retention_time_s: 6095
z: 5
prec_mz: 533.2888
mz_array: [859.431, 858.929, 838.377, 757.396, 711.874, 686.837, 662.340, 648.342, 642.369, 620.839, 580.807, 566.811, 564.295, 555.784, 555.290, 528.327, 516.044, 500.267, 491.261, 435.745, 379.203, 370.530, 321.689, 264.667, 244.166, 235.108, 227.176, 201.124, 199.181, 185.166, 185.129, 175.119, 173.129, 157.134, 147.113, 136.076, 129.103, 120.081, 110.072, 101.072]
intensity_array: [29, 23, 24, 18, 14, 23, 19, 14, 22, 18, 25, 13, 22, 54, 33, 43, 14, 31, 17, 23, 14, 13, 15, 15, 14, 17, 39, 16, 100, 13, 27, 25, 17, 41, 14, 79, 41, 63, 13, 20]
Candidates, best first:
- DKNSVNFKNIYVLQELDNPGAKR, 90%
Modifications: none | Chemical formula: C117H188N34O37 | Monoisotopic mass: 2661.3875 Da | Share of listed intensity explained: 50% | Bonds covered: 10 of 22 | Protein's organism: Homo sapiens | Measured neutral mass: 2661.408 Da
Marked peaks: 101.072 Q immonium, 120.081 F immonium, 136.076 Y immonium, 175.119 y1, 264.667 y5(2+), 321.689 y6(2+), 379.203 y7(2+), 435.745 y8(2+), 491.261 y9-H2O(2+), 500.267 y9(2+), 528.327 y5, 555.784 y10-NH3(2+), 564.295 y10(2+), 580.807 b10(2+), 620.839 y11(2+), 642.369 y6, 662.340 b11(2+), 711.874 b12(2+), 757.396 y7

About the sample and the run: Species: Homo sapiens. Recorded for this sample: strain: SH-SY5Y; material: cells; genotype: tetracycline-inducible TrkA expression, induced; treatment: NGF, unstimulated control (SILAC mix); method: Q Exactive, triple SILAC labelling; extract: TrkA interactome pull-down; silac time points: 0, 5, 10 min. Proteins were digested with trypsin. Fragmentation = HCD.